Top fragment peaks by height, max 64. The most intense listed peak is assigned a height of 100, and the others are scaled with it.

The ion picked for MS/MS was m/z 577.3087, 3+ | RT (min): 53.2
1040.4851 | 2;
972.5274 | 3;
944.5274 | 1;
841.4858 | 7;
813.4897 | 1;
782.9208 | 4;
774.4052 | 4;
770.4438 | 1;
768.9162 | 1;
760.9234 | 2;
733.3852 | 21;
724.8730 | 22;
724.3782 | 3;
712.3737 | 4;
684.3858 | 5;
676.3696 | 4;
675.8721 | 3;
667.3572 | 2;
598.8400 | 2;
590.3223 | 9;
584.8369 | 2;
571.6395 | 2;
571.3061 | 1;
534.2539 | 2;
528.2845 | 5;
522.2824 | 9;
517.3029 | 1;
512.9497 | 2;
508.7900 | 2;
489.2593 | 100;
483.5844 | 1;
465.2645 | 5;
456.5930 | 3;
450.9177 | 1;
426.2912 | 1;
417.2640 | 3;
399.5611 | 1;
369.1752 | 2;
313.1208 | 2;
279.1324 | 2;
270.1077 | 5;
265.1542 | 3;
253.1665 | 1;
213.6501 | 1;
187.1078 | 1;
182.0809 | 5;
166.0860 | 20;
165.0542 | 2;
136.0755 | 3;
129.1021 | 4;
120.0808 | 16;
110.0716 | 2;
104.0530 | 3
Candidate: LRRPPGREAYPGDVF - confident
PTMs: none
Elemental formula: C78H120N24O21
Monoisotopic mass: 1728.9060 Da
Error: -1.0 ppm
Share of listed intensity explained: 43%
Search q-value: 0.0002
Protein: ATP synthase F(1) complex subunit alpha, mitochondrial (ATP5F1A, P25705)
Neutral mass: 1728.904 Da
Ion assignments: Imm-F = 120.0808; Imm-Y = 136.0755; y1 = 166.0860; b3++ = 213.6501; b2-NH3 = 253.1665; y2 = 265.1542; internal PGD = 270.1077; internal PGDV = 369.1752; b7++ = 417.2640; b3 = 426.2912; b9-NH3++ = 508.7900; b9++ = 517.3029; y5 = 534.2539; precursor-H2O+++ = 571.3061; precursor-H2O+++ isotope = 571.6395; b10-NH3++ = 590.3223; b10++ = 598.8400; b12-NH3++ = 667.3572; b12++ = 675.8721; b13-H2O++ = 724.3782; b13-NH3++ = 724.8730; b13++ = 733.3852; b14-NH3++ = 774.4052; b14++ = 782.9208

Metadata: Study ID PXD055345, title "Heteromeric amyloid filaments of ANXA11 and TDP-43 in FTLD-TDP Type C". The specimen is from Homo sapiens. The protease here was chymotrypsin. Instrument and fragmentation method: Q Exactive Plus, HCD.